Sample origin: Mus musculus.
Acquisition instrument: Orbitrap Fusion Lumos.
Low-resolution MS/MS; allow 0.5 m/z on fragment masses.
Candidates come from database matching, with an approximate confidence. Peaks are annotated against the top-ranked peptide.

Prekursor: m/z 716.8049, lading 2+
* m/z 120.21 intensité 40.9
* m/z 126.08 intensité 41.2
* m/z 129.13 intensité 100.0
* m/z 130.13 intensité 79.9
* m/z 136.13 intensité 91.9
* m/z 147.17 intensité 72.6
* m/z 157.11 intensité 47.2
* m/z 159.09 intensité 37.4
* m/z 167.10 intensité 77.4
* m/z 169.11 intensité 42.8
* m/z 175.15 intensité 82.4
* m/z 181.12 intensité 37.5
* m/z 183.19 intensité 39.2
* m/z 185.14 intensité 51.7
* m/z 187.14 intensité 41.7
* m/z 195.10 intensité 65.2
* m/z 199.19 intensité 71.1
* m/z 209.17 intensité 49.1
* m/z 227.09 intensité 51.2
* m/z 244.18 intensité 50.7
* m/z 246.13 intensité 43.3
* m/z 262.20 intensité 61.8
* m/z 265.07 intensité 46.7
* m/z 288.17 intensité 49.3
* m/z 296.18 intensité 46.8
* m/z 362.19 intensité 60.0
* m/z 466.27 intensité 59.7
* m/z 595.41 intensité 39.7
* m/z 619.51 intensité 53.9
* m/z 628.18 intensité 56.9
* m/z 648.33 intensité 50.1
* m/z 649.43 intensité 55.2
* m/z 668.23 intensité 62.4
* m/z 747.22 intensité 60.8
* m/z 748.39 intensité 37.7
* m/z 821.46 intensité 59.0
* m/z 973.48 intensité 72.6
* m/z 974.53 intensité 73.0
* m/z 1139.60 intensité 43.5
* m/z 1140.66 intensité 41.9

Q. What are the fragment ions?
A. 147.17: y1, 246.13: y2, 466.27: y4, 595.41: y5, 821.46: y7, 227.09: b2, 129.13: y1-H2O, 209.17: b2-H2O, 199.19: a2, 668.23: p-H3PO4^2+, 120.21: imm(F), 136.13: imm(Y)

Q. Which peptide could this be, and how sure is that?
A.
1. EPAFS[Phospho]PEEGYVK (99%)

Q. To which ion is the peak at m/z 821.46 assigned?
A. The peak at m/z 821.46 is y7: the last 7 residues (PEEGYVK), charge 1+.